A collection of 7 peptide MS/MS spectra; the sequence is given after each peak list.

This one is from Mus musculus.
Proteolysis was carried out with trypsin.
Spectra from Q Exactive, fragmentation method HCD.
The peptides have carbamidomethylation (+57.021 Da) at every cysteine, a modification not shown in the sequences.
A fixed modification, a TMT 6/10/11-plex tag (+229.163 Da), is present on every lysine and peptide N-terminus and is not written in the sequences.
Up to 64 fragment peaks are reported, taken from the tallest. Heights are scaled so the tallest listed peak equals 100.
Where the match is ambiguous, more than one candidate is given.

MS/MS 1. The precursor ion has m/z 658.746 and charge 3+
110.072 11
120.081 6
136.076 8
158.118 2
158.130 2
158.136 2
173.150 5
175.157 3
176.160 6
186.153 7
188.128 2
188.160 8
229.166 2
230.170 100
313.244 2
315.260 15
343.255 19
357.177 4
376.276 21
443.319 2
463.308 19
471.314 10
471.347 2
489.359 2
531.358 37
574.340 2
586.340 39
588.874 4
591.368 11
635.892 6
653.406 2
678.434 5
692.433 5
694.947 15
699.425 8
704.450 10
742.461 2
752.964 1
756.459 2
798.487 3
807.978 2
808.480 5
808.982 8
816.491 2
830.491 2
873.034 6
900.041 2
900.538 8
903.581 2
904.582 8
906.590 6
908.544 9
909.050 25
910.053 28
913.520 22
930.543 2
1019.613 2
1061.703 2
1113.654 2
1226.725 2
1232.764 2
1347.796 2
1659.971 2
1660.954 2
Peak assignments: 376.276 (y1); 463.308 (y2); 591.368 (y3); 704.450 (y4); 1061.703 (y5); 531.358 (y5 2+); 588.874 (y6 2+); 694.947 (y8 2+); 816.491 (y10 2+); 343.255 (b1); 471.314 (b2); 586.340 (b3); 699.425 (b4); 798.487 (b5); 913.520 (b6); 635.892 (b7 2+); 692.433 (b8 2+); 756.459 (b9 2+); 574.340 (y3-NH3); 807.978 (y10-NH3 2+); 315.260 (a1); 443.319 (a2); 357.177 (int(QDL)); 471.347 (int(KL)); 230.170 (whole tag)
Likeliest peptide: LQDLVDKLQSK
Confidence in the match: 0.99
Other possibilities: none
Chemical formula: C80[13C]12H159N18[15N]3O25 | Explained intensity: 64% | Protein: Myosin-1 (Myh1, Q5SX40) | Taxon: Mus musculus

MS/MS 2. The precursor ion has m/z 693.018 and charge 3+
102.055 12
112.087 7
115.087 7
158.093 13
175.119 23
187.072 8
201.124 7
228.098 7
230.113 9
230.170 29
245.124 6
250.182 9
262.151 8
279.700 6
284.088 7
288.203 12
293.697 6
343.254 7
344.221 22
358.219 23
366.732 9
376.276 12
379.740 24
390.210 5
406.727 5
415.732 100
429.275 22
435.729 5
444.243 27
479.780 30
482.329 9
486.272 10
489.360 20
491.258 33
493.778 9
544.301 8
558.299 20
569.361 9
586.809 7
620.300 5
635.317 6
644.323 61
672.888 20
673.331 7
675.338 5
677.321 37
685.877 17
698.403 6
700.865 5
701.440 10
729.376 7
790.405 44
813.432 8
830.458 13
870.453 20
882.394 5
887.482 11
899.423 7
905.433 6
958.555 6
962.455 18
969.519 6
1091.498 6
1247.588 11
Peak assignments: 175.119 (y1); 262.151 (y2); 390.210 (y3); 491.258 (y4); 620.300 (y5); 677.321 (y6); 790.405 (y7); 905.433 (y8); 962.455 (y9); 1091.498 (y10); 1247.588 (y12); 343.254 (b1); 250.182 (b2 2+); 293.697 (b3 2+); 358.219 (b4 2+); 830.458 (b5); 415.732 (b5 2+); 887.482 (b6); 444.243 (b6 2+); 493.778 (b7 2+); 558.299 (b8 2+); 586.809 (b9 2+); 644.323 (b10 2+); 700.865 (b11 2+); 729.376 (b12 2+); 158.093 (y1-NH3); 245.124 (y2-NH3); 482.329 (b2-NH3); 569.361 (b3-NH3); 698.403 (b4-NH3); 813.432 (b5-NH3); 406.727 (b5-H2O 2+); 870.453 (b6-NH3); 435.729 (b6-NH3 2+); 969.519 (b7-NH3); 635.317 (b10-H2O 2+); 187.072 (int(EG)); 230.113 (int(TQ)); 102.055 (imm(E)); 112.087 (imm(R-NH3)); 230.170 (whole tag)
Likeliest peptide: LRSEDGVEGDLGETQSR
Confidence in the match: 0.99
Other possibilities: none
Chemical formula: C81[13C]4H142N25[15N]O34 | Explained intensity: 70% | Protein: AHNAK nucleoprotein (Ahnak, E9Q616) | Taxon: Mus musculus

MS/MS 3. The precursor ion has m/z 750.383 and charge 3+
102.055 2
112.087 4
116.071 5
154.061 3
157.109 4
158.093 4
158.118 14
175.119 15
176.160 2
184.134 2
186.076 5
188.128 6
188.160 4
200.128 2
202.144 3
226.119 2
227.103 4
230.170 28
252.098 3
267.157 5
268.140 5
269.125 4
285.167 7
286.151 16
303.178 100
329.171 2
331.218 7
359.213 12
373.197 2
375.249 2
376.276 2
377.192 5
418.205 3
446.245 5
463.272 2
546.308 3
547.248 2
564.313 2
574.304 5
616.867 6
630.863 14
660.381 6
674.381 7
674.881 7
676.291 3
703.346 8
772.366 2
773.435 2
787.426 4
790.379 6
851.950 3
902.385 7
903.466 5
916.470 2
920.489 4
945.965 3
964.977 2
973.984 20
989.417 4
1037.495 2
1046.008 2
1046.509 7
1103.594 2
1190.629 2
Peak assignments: 175.119 (y1); 303.178 (y2); 418.205 (y3); 547.248 (y4); 676.291 (y5); 902.385 (y7); 989.417 (y8); 945.965 (y14 2+); 359.213 (b1); 446.245 (b2); 574.304 (b3); 703.346 (b4); 790.379 (b5); 903.466 (b6); 630.863 (b7 2+); 674.381 (b8 2+); 787.426 (b10 2+); 851.950 (b11 2+); 916.470 (b12 2+); 973.984 (b13 2+); 157.109 (y1-H2O); 158.093 (y1-NH3); 285.167 (y2-H2O); 286.151 (y2-NH3); 772.366 (b5-H2O); 964.977 (b13-H2O 2+); 331.218 (a1); 546.308 (a3); 227.103 (int(PE)); 102.055 (imm(E)); 112.087 (imm(R-NH3)); 230.170 (whole tag); 674.881 (b8 2+ isotope)
Likeliest peptide: ESQESLKSPEEEDQR
Confidence in the match: 0.99
Other possibilities: none
Chemical formula: C87[13C]8H155N23[15N]2O37 | Explained intensity: 74% | Protein: Nestin (Nes, Q6P5H2) | Taxon: Mus musculus

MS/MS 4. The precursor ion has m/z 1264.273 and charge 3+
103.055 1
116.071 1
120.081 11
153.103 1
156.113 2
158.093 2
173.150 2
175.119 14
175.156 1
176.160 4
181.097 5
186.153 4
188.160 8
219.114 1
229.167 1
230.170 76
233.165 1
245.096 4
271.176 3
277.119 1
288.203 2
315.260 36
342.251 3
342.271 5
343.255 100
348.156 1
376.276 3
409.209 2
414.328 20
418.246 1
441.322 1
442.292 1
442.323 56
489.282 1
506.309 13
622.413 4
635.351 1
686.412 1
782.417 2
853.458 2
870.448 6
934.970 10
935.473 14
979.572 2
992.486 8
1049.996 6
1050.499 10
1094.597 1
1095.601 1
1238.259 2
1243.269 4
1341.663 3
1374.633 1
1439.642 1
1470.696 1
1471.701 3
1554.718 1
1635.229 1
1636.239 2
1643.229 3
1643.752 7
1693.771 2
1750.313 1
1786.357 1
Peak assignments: 175.119 (y1); 288.203 (y2); 506.309 (y4); 635.351 (y5); 782.417 (y6); 853.458 (y7); 1094.597 (y9); 1341.663 (y11); 1470.696 (y12); 870.448 (y14 2+); 934.970 (y15 2+); 992.486 (y16 2+); 1049.996 (y17 2+); 1374.633 (y22 2+); 343.255 (b1); 442.323 (b2); 686.412 (b4); 158.093 (y1-NH3); 271.176 (y2-NH3); 418.246 (y3-NH3); 489.282 (y4-NH3); 622.413 (b4-CH4SO); 979.572 (b7-CH4SO); 315.260 (a1); 414.328 (a2); 219.114 (int(AF)); 245.096 (int(PM[+15.9949])); 277.119 (int(EF)); 348.156 (int(AFE)); 120.081 (imm(F)); 230.170 (whole tag); 935.473 (y15 2+ isotope); 1050.499 (y17 2+ isotope); 1095.601 (y9 isotope)
Likeliest peptide: LVPM[+15.9949]VEEFCNLDDDELRESCLQAFEAFLR
Confidence in the match: 0.99
Other possibilities: none
Chemical formula: C162[13C]4H257N40[15N]O54S3 | Explained intensity: 84% | Protein: Cullin-associated NEDD8-dissociated protein 2 (Cand2, Q6ZQ73) | Taxon: Mus musculus

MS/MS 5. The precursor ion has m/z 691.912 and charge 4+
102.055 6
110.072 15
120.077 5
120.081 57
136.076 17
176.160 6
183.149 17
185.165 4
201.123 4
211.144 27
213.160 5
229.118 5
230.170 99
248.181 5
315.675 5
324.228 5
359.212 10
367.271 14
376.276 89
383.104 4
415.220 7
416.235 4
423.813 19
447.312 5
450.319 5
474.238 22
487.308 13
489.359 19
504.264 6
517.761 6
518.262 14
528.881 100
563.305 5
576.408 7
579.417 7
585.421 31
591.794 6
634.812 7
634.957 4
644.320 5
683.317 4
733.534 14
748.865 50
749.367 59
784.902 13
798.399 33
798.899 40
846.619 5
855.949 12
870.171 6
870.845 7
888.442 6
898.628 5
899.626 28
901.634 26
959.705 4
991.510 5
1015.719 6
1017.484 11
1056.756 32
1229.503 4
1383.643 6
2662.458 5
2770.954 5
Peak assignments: 376.276 (y1); 733.534 (y2); 367.271 (y2 2+); 846.619 (y3); 423.813 (y3 2+); 959.705 (y4); 1056.756 (y5); 528.881 (y5 2+); 585.421 (y6 2+); 634.957 (y7 2+); 359.212 (b1); 474.238 (b2); 315.675 (b3 2+); 517.761 (b6 2+); 634.812 (b8 2+); 1383.643 (b9); 748.865 (b10 2+); 798.399 (b11 2+); 888.442 (b5-NH3); 1017.484 (b6-NH3); 683.317 (b9-H2O 2+); 183.149 (int(IP-CO)); 185.165 (int(IV-CO)); 201.123 (int(DI-CO)); 211.144 (int(IP)); 213.160 (int(IV)); 229.118 (int(DI)); 324.228 (int(IPL)); 415.220 (int(SDIV)); 102.055 (imm(E)); 120.081 (imm(F)); 230.170 (whole tag); 749.367 (b10 2+ isotope); 798.899 (b11 2+ isotope)
Likeliest peptide: EDRFQEFSDIVIPLIKK
Confidence in the match: 0.99
Other possibilities: none
Chemical formula: C120[13C]12H213N26[15N]3O34 | Explained intensity: 75% | Protein: Proteasome adapter and scaffold protein ECM29 (Ecpas, Q6PDI5) | Taxon: Mus musculus

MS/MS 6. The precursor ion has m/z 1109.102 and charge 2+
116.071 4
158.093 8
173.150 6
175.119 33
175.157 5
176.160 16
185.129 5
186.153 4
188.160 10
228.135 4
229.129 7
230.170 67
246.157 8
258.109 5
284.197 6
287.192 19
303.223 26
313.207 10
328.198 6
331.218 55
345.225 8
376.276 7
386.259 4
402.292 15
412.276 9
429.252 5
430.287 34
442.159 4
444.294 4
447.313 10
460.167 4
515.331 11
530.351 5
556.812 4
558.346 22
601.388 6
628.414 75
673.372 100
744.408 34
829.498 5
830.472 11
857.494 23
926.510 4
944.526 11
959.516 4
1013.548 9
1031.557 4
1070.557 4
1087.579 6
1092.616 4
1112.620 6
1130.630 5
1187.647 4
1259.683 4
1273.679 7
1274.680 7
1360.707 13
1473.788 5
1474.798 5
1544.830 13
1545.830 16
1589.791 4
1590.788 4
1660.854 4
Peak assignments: 175.119 (y1); 246.157 (y2); 345.225 (y3); 444.294 (y4); 515.331 (y5); 628.414 (y6); 830.472 (y8); 959.516 (y9); 1087.579 (y10); 1273.679 (y12); 1360.707 (y13); 1473.788 (y14); 1544.830 (y15); 331.218 (b1); 430.287 (b2); 558.346 (b3); 673.372 (b4); 744.408 (b5); 857.494 (b6); 944.526 (b7); 1031.557 (b8); 1130.630 (b9); 1589.791 (b13); 158.093 (y1-NH3); 229.129 (y2-NH3); 328.198 (y3-NH3); 1070.557 (y10-NH3); 412.276 (b2-H2O); 926.510 (b7-H2O); 1013.548 (b8-H2O); 1112.620 (b9-H2O); 303.223 (a1); 402.292 (a2); 530.351 (a3); 829.498 (a6); 185.129 (int(AL)); 228.135 (int(VQ)); 258.109 (int(QE)); 284.197 (int(IAV)); 460.167 (int(QESD)); 230.170 (whole tag); 1274.680 (y12 isotope); 1474.798 (y14 isotope); 1545.830 (y15 isotope); 1590.788 (b13 isotope)
Likeliest peptide: TVQDALSSVQESDIAVVAR
Confidence in the match: 0.99
Other possibilities: none
Chemical formula: C91[13C]4H162N25[15N]O34 | Explained intensity: 85% | Protein: Apolipoprotein C-III (Apoc3, P33622) | Taxon: Mus musculus

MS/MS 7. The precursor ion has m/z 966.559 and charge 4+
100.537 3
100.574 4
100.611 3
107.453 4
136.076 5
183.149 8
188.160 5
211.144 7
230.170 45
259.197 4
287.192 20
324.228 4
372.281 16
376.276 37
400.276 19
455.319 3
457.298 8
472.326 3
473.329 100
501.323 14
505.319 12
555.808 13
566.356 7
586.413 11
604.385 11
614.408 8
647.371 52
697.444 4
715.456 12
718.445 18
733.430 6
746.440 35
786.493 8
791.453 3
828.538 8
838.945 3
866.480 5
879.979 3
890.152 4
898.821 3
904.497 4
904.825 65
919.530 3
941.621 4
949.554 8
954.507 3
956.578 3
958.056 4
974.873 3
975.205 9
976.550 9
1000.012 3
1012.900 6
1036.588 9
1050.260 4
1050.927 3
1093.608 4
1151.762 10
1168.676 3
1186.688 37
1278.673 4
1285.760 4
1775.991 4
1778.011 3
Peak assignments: 376.276 (y1); 473.329 (y2); 586.413 (y3); 828.538 (y5); 941.621 (y6); 1151.762 (y8); 287.192 (b1); 400.276 (b2); 501.323 (b3); 614.408 (b4); 715.456 (b5); 786.493 (b6); 949.554 (b7); 1036.588 (b8); 879.979 (b15 2+); 866.480 (b21 3+); 904.825 (b22 3+); 974.873 (b24 3+); 1050.260 (b26 3+); 455.319 (y2-H2O); 697.444 (b5-H2O); 259.197 (a1); 372.281 (a2); 183.149 (int(PL-CO)); 211.144 (int(PL)); 324.228 (int(PLL)); 566.356 (int(PLLLE)); 136.076 (imm(Y)); 230.170 (whole tag); 975.205 (b24 3+ isotope)
Likeliest peptide: GITITAYSPLGSPDRPSAKPEDPLLLEIPK
Confidence in the match: 0.99
Other possibilities: none
Chemical formula: C168[13C]12H295N38[15N]3O51 | Explained intensity: 61% | Protein: aldose reductase (Akr1b10, Q8BIV6) | Taxon: Mus musculus